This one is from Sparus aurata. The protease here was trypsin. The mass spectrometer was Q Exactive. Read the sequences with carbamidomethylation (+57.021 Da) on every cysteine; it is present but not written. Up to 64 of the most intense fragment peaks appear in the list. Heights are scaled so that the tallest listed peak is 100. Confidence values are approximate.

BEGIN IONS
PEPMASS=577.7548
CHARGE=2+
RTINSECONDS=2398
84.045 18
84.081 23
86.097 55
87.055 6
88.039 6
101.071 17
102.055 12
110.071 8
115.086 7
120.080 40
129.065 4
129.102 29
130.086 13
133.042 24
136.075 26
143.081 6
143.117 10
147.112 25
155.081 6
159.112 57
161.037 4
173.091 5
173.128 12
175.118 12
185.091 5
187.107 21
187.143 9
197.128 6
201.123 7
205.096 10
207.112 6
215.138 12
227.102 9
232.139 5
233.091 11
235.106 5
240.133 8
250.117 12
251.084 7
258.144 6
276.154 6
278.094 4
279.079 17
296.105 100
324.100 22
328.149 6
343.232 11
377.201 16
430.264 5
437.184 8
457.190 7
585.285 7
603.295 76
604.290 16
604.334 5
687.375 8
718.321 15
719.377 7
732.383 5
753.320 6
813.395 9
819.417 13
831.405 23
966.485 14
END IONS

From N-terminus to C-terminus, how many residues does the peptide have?
The peptide has 9 residues.

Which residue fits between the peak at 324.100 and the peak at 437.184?
The gap equals 113.084 and corresponds to leucine or isoleucine (L/I), which has a residue mass of 113.084.

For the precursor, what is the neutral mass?
1153.495 Da = 2 × (m/z − 1.00728).

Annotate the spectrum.
147.112 (y1 +K) | 276.154 (y2 +E) | 377.201 (y3 +T) | 603.295 (y5 +PE) | 718.321 (y6 +D) | 831.405 (y7 +L) | 324.100 (b2 +CY) | 437.184 (b3 +L) | 129.102 (y1-18) | 130.086 (y1-17) | 258.144 (y2-18) | 585.285 (y5-18) | 813.395 (y7-18) | 133.042 (a1) | 296.105 (a2) | 227.102 (PE internal) | 328.149 (PET internal) | 457.190 (PETE internal) | 84.045 (E-18 immonium) | 84.081 (K-17 immonium) | 86.097 (L/I immonium) | 88.039 (D immonium) | 102.055 (E immonium) | 136.075 (Y immonium)

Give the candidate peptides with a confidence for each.
CYLDPETEK
Probability: 0.99
Lower-ranked matches: none found

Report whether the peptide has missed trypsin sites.
It has none.

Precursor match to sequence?
Theoretical m/z 577.7553; mass error -0.9 ppm.

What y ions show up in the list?
y1, y2, y3, y5, y6 and y7.